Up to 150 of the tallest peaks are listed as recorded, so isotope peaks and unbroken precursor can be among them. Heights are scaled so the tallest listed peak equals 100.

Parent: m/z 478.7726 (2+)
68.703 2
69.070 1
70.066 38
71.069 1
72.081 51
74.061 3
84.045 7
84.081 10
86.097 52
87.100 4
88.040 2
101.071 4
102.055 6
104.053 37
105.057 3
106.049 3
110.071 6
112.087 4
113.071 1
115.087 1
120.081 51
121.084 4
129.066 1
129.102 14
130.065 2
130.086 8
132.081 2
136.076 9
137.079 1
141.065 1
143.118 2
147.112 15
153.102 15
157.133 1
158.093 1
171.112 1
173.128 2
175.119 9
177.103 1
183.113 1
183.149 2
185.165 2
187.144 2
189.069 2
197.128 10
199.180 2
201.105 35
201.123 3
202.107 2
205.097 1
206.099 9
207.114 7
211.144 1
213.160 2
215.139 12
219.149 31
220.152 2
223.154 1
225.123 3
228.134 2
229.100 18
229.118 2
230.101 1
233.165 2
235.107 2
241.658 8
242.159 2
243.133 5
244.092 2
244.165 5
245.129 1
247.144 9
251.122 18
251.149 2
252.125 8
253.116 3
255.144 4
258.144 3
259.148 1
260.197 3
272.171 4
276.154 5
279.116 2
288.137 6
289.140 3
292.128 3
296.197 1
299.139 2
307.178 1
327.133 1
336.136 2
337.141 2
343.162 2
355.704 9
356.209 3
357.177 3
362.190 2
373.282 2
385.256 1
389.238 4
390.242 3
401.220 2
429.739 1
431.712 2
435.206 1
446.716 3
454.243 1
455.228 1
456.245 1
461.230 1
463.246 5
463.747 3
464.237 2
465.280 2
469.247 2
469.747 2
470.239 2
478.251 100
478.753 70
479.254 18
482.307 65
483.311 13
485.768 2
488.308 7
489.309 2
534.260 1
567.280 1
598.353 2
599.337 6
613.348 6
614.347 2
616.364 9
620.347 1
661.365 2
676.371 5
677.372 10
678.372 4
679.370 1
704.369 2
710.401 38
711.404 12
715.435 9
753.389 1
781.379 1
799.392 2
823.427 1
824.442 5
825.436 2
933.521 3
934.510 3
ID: VFPMPLPR
Confidence: 0.98
Error: -0.7 ppm | Cleavages seen: 6 of 7 | Protein: Condensin complex subunit 2 (NCAPH, Q15003) | Location: 33-40 | Taxon: Homo sapiens | Measured neutral mass: 955.531 Da | Order taken from the database: V1-F2
Peaks accounted for:
- 175.119: y1
- 272.171: y2
- 385.256: y3
- 482.307: y4
- 241.658: y4²⁺
- 613.348: y5
- 307.178: y5²⁺
- 710.401: y6
- 355.704: y6²⁺
- 247.144: b2
- 158.093: y1-NH3
- 255.144: y2-NH3
- 465.280: y4-NH3
- 219.149: a2
- 183.149: internal PL-CO
- 201.105: internal PM-CO
- 211.144: internal PL
- 229.100: internal PM
- 245.129: internal FP
- 70.066: Imm-P
- 72.081: Imm-V
- 86.097: Imm-L/I
- 104.053: Imm-M
- 112.087: Imm-R-NH3
- 120.081: Imm-F
- 71.069: Imm-P isotope
- 87.100: Imm-L/I isotope
- 105.057: Imm-M isotope
- 121.084: Imm-F isotope
- 202.107: internal PM-CO isotope
- 220.152: a2 isotope
- 230.101: internal PM isotope
- 242.159: y4²⁺ isotope
- 356.209: y6²⁺ isotope
- 483.311: y4 isotope
- 614.347: y5 isotope
- 711.404: y6 isotope
Probably co-isolated: MFGMVLEK, 2+, precursor 477.74. Ions: y1 147.112, y2 276.154, b2 279.116, b3 336.136, y3 389.238, y4 488.308, y6 676.371

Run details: Species listed for the study: Homo sapiens and Mus musculus. The digesting enzyme was trypsin. The instrument used was Q Exactive.